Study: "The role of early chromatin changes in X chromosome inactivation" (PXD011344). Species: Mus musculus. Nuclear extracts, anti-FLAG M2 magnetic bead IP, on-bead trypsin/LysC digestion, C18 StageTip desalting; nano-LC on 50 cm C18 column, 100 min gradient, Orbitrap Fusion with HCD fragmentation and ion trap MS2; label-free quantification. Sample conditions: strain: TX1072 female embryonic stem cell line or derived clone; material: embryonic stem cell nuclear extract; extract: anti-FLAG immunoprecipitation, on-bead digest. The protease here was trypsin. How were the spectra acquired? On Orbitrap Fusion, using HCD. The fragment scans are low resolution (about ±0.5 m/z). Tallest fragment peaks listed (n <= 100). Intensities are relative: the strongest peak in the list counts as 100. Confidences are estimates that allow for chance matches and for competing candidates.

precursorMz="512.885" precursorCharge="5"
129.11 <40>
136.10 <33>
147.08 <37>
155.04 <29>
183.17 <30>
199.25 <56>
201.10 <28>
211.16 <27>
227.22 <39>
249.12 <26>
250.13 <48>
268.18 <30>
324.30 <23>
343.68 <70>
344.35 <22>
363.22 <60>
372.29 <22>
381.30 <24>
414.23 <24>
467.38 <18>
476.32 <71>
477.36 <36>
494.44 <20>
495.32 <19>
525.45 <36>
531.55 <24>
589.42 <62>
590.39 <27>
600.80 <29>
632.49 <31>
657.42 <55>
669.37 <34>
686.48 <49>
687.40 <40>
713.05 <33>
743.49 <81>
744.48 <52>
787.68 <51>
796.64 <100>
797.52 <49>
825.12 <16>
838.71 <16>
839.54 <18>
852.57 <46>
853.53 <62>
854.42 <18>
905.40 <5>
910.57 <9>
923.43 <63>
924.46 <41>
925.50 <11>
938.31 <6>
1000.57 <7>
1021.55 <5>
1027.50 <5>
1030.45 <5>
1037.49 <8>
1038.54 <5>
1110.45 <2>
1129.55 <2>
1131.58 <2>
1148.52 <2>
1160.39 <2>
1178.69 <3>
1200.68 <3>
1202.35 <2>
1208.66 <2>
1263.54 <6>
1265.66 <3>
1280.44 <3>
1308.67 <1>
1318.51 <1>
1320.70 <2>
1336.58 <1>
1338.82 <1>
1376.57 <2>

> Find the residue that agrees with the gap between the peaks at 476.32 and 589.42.
Taking the difference yields 113.10, in agreement with leucine or isoleucine (L/I), residue mass 113.08.

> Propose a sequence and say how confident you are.
1. IYHSHVDAPKDIASGLIGPLILCK	99%

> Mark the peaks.
129.11 y1-H2O, 136.10 Y immonium, 147.08 y1, 249.12 a2, 250.13 y2, 363.22 y3, 372.29 y7 2+, 414.23 b3, 476.32 y4, 531.55 b15 3+, 589.42 y5, 590.39 y5 13C, 632.49 b11 2+, 686.48 y6, 743.49 y7, 796.64 b15 2+, 839.54 y8-NH3, 852.57 b7, 905.40 b8-H2O, 923.43 b8, 924.46 b8 13C, 938.31 b18 2+, 1021.55 y20-H2O 2+, 1030.45 y20 2+, 1131.58 b10-NH3, 1148.52 b10, 1263.54 b11

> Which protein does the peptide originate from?
Ceruloplasmin (Cp, Q61147), residues 177 to 200.

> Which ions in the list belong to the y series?
y1, y2, y3, y4, y5, y6, y7 and y20.